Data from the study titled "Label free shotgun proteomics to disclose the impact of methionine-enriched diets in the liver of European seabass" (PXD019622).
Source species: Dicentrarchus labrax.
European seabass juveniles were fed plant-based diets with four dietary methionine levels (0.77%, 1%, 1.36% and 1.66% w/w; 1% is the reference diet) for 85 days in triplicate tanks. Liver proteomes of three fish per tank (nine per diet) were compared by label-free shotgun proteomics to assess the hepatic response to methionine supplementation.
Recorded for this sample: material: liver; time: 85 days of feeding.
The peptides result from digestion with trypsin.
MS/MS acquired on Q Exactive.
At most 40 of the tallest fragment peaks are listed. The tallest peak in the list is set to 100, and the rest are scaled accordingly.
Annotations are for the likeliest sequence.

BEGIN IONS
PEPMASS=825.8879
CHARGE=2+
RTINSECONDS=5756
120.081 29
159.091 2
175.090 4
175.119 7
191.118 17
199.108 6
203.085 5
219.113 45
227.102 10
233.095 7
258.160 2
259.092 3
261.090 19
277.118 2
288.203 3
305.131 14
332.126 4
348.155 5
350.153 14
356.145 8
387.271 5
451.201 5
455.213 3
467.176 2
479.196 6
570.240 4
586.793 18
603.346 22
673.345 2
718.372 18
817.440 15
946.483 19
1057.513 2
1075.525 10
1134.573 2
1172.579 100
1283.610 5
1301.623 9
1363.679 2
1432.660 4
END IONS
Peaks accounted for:
  120.081 imm(F)
  175.090 internal-AM-CO
  175.119 y1
  191.118 a2
  199.108 internal-EP-CO
  203.085 internal-AM
  219.113 b2
  227.102 internal-EP
  233.095 internal-ME-CO
  259.092 internal-EE
  261.090 internal-ME
  288.203 y2
  332.126 internal-AME
  350.153 b3
  356.145 internal-EPE
  387.271 y3
  451.201 a4
  455.213 internal-PEEV
  479.196 b4
  570.240 internal-PEEVD
  586.793 y10++
  603.346 y5
  718.372 y6
  817.440 y7
  946.483 y8
  1057.513 y9-H2O
  1075.525 y9
  1172.579 y10
  1283.610 y11-H2O
  1301.623 y11
  1432.660 y12
Rank 1: FAMEPEEVDSEVLR
Posterior probability: 0.99
Mods: none
Molecular formula: C71H111N17O26S
Monoisotopic mass: 1649.7607 Da
Error: +0.3 ppm
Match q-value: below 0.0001
From protein: Protein disulfide-isomerase A4 (PDIA4, E6ZII6)
Position in protein: 484-497
Protein's organism: Dicentrarchus labrax
Measured neutral mass: 1649.761 Da